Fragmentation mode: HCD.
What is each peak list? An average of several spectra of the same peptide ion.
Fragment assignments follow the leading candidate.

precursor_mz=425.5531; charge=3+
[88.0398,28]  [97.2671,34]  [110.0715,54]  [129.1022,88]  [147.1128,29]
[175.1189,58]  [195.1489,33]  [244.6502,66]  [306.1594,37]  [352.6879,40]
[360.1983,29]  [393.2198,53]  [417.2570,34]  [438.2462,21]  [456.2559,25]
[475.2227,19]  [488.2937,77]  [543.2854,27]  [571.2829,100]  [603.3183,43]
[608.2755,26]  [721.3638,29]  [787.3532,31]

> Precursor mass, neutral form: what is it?
1273.637 Da; that is (m/z − 1.00728) times 3.

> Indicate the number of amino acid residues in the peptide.
11 amino acid residues.

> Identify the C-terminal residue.
The residue is lysine (K).

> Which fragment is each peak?
88.0398: immonium D; 129.1022: y1-H2O; 147.1128: y1; 244.6502: y4^2; 352.6879: y6^2; 417.2570: y3; 438.2462: b4-H2O; 456.2559: b4; 488.2937: y4; 543.2854: a5; 571.2829: b5; 603.3183: y5; 787.3532: b7

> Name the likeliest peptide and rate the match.
1. ERGLDTDANRK - confident, 99%

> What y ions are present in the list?
y1, y3, y4, y5 and y6.